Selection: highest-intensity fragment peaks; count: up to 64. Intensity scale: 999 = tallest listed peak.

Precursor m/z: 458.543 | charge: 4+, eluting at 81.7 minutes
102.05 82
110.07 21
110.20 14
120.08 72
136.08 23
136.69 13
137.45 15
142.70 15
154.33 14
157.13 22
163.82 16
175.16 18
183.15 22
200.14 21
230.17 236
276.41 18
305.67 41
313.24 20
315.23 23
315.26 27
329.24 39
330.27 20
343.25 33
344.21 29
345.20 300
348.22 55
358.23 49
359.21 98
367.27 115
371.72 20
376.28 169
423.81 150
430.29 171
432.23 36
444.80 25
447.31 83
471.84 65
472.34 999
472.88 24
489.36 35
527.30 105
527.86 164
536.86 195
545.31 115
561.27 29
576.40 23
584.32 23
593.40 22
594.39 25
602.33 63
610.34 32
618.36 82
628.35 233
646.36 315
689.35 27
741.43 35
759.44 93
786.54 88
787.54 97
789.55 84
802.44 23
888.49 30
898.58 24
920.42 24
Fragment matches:
* 376.28 = y1 +K(tmt)
* 367.27 = y2 2+ +K(tmt)
* 423.81 = y3 2+ +L
* 472.34 = y4 2+ +P
* 315.23 = y4 3+
* 536.86 = y5 2+ +E
* 593.40 = y6 2+ +I
* 345.20 = b1 +(tmt)-D
* 545.31 = b3 +LS
* 646.36 = b4 +T
* 759.44 = b5 +I
* 888.49 = b6 +E
* 527.86 = y5-H2O 2+
* 527.30 = b3-H2O
* 628.35 = b4-H2O
* 741.43 = b5-H2O
* 430.29 = a2
* 618.36 = a4
* 102.05 = imm E
* 230.17 = tag ion
Candidate: (tmt)-DLSTIEPLK(tmt)K(tmt)
Confidence: fair, 65%
Competing matches: (tmt)-DISTLEPLK(tmt)K(tmt) (speculative, 35%)

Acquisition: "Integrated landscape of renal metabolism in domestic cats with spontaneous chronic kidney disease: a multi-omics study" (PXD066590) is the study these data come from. Species sampled: Felis catus. Sample conditions: material: kidney medulla. The proteins underwent trypsin digestion. Mass spectrometer used: Orbitrap Fusion Lumos.